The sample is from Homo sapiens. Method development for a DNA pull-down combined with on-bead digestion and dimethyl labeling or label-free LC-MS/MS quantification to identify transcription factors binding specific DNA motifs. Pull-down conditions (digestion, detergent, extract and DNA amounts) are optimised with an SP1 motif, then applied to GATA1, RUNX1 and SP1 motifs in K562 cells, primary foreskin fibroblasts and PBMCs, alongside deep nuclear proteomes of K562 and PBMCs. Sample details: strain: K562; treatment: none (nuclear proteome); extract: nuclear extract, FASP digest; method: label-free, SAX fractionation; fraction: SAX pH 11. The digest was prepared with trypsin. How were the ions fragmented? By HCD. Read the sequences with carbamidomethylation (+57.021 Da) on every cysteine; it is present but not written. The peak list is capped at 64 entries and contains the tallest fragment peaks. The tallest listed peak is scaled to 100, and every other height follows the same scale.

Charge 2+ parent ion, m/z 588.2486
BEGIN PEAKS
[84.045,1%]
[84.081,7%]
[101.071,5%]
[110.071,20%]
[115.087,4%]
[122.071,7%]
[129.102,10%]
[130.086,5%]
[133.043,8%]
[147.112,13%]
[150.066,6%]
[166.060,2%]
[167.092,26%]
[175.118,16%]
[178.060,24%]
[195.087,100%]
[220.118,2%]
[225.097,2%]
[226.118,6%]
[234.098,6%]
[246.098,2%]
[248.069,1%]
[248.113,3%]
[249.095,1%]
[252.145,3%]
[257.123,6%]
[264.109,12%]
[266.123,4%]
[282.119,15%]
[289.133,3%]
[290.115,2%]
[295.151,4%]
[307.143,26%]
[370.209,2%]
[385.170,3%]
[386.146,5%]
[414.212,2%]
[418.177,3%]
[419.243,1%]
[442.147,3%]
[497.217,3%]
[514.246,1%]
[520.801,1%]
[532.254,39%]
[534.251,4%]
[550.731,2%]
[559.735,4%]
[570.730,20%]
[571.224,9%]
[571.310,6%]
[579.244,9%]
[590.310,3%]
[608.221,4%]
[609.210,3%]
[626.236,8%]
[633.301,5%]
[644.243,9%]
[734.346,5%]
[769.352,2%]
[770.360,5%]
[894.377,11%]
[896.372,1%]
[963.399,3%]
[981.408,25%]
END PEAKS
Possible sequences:
* GHSCTTPQCK [high]
Modified residues: only the fixed ones
Molecular formula: C45H74N16O17S2
Matched intensity: 71%
Bond coverage: 8 of 9
Source protein: Cell division cycle protein 27 homolog (CDC27, P30260)
Neutral mass: 1174.483 Da
Order not fixed by the main ion series: P7-Q8
Ion assignments: 195.087 is b2 | 532.254 is y4 | 307.143 is y2 | 167.092 is a2 | 981.408 is y8 | 110.071 is H immonium | 282.119 is b3 | 147.112 is y1 | 264.109 is b3-H2O | 894.377 is y7 | 129.102 is y1-H2O | 579.244 is prec-H2O²⁺ | 644.243 is b6 | 626.236 is b6-H2O | 133.043 is C(cam) immonium | 84.081 is K-NH3 immonium | 226.118 is internal PQ | 130.086 is y1-NH3 | 633.301 is y5 | 386.146 is internal PQC | 101.071 is Q immonium | 734.346 is y6 | 559.735 is y9²⁺ | 289.133 is y2-H2O | 963.399 is y8-H2O | 442.147 is b4 | 418.177 is y3-NH3 | 225.097 is internal HS | 290.115 is y2-NH3 | 550.731 is y9-H2O²⁺ | 84.045 is Q-NH3 immonium | 514.246 is y4-H2O | 248.069 is internal SC